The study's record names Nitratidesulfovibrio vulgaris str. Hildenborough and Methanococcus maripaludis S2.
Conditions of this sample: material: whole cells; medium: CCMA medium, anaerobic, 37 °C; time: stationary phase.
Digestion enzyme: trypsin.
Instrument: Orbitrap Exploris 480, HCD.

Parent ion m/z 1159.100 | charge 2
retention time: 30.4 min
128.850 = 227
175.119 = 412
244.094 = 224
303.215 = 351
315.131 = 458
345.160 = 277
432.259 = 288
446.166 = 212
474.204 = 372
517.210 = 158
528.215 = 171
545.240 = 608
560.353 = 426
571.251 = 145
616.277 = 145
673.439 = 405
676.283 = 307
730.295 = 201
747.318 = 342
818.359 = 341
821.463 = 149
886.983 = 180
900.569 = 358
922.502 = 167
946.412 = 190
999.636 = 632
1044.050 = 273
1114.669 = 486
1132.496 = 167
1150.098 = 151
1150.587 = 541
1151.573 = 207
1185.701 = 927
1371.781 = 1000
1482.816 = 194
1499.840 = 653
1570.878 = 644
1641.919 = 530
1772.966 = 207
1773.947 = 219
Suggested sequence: MVNEAMAAQWADVNIIKEKR, probability 0.99
Explained intensity: 91% | Backbone bonds with an ion: 17 of 19 | Source protein: DUF2193 domain-containing protein (MMP0961, Q6LYM9) | Neutral mass: 2316.185 Da | Order not shown by the fragments: M1-V2, N14-I15
Explained peaks:
128.850 = 227 unassigned
175.119 = 412 y1
244.094 = 224 NE internal
303.215 = 351 y2
315.131 = 458 NEA internal
345.160 = 277 b3
432.259 = 288 y3
446.166 = 212 unassigned
474.204 = 372 b4
517.210 = 158 unassigned
528.215 = 171 b5-NH3
545.240 = 608 b5
560.353 = 426 y4
571.251 = 145 unassigned
616.277 = 145 unassigned
673.439 = 405 y5
676.283 = 307 b6
730.295 = 201 b7-NH3
747.318 = 342 b7
818.359 = 341 b8
821.463 = 149 y14(2+)
886.983 = 180 y15(2+)
900.569 = 358 y7
922.502 = 167 y16(2+)
946.412 = 190 b9
999.636 = 632 y8
1044.050 = 273 y18(2+)
1114.669 = 486 y9
1132.496 = 167 b10
1150.098 = 151 p-H2O(2+)
1150.587 = 541 p-NH3(2+)
1151.573 = 207 unassigned
1185.701 = 927 y10
1371.781 = 1000 y11
1482.816 = 194 y12-NH3
1499.840 = 653 y12
1570.878 = 644 y13
1641.919 = 530 y14
1772.966 = 207 y15
1773.947 = 219 unassigned